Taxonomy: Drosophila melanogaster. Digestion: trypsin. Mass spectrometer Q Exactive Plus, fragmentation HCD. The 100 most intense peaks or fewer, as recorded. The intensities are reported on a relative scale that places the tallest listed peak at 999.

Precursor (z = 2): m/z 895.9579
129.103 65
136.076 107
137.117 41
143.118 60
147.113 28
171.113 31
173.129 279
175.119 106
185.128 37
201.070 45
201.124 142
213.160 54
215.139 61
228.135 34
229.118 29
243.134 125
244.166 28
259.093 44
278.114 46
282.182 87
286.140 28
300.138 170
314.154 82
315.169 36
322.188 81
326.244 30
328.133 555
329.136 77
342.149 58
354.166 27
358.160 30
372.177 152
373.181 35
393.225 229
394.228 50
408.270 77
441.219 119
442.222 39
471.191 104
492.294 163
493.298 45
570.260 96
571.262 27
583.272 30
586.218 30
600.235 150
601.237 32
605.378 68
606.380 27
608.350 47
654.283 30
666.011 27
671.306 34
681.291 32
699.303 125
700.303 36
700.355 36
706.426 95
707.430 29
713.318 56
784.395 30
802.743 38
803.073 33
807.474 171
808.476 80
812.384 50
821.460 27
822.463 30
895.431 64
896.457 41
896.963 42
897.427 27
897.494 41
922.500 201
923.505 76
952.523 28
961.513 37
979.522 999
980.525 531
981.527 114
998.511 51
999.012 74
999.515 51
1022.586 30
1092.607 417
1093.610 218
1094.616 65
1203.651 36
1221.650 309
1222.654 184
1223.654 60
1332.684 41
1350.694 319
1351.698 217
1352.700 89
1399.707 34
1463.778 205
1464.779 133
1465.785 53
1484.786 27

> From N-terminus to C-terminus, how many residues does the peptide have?
Residue count: 15.

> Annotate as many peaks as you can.
175.119 is y1 +R; 322.188 is y2 +F; 393.225 is y3 +A; 492.294 is y4 +V; 605.378 is y5 +I; 706.426 is y6 +T; 807.474 is y7 +T; 922.500 is y8 +D; 979.522 is y9 +G; 1092.607 is y10 +L; 1221.650 is y11 +E; 1350.694 is y12 +E; 1463.778 is y13 +I; 328.133 is b2 +VC(nem); 441.219 is b3 +I; 570.260 is b4 +E; 699.303 is b5 +E; 812.384 is b6 +L; 961.513 is y9-H2O; 1332.684 is y12-H2O; 681.291 is b5-H2O; 300.138 is a2; 671.306 is a5; 784.395 is a6; 143.118 is internal LG-CO; 171.113 is internal LG; 213.160 is internal IV; 215.139 is internal TI; 243.134 is internal IE; 259.093 is internal EE; 286.140 is internal LGD; 314.154 is internal C(nem)I-CO; 342.149 is internal C(nem)I; 354.166 is internal IEE-H2O; 372.177 is internal IEE; 471.191 is internal C(nem)IE; 600.235 is internal C(nem)IEE; 329.136 is b2 isotope; 373.181 is internal IEE isotope; 394.228 is y3 isotope; 442.222 is b3 isotope; 493.298 is y4 isotope; 571.262 is b4 isotope; 601.237 is internal C(nem)IEE isotope; 606.380 is y5 isotope; 700.303 is b5 isotope; 707.430 is y6 isotope; 808.476 is y7 isotope; 923.505 is y8 isotope; 980.525 is y9 isotope; 981.527 is y9 2nd isotope; 1093.610 is y10 isotope; 1094.616 is y10 2nd isotope; 1222.654 is y11 isotope; 1223.654 is y11 2nd isotope; 1351.698 is y12 isotope; 1352.700 is y12 2nd isotope; 1464.779 is y13 isotope; 1465.785 is y13 2nd isotope

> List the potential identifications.
VC(nem)IEELGDTTIVAFR
Match probability: 0.99

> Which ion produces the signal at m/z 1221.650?
m/z 1221.650, ion y11, the last 11 residues (ELGDTTIVAFR), charge 1+.

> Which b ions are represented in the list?
b2, b3, b4, b5 and b6.

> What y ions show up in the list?
y1, y2, y3, y4, y5, y6, y7, y8, y9, y10, y11, y12 and y13.